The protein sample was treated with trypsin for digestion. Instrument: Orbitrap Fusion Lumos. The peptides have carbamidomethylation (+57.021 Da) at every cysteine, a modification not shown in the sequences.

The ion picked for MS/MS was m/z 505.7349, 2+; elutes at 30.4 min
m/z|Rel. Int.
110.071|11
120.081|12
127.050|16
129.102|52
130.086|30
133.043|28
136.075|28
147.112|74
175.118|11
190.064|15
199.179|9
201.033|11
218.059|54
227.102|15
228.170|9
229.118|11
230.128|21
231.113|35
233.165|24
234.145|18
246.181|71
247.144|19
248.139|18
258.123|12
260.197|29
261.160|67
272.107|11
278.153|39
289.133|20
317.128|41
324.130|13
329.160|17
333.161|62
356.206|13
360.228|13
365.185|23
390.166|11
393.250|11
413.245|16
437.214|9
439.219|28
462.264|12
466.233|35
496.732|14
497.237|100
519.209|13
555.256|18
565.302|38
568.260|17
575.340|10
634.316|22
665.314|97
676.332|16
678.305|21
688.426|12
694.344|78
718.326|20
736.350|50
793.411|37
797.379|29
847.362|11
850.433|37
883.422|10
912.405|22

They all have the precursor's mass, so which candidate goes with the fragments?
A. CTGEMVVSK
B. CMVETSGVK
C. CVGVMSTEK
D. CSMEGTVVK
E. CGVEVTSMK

The answer is E. The matched b and y ions number 3 for A, 3 for B, 4 for C, 3 for D and 10 for E.

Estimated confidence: very high, 99%
Peak labels: 694.344 [y6], 147.112 [y1], 218.059 [b2], 129.102 [y1-H2O], 317.128 [b3], 278.153 [y2], 565.302 [y5], 850.433 [y8], 793.411 [y7], 466.233 [y4], 130.086 [y1-NH3], 133.043 [a1], 365.185 [y3], 289.133 [a3], 676.332 [y6-H2O], 190.064 [a2], 496.732 [precursor-H2O^2+]
Another precursor seems to contribute: QFAPEYEK (2+), giving 439.219 [y3], 568.260 [y4], 665.314 [y5], 736.350 [y6], 883.422 [y7]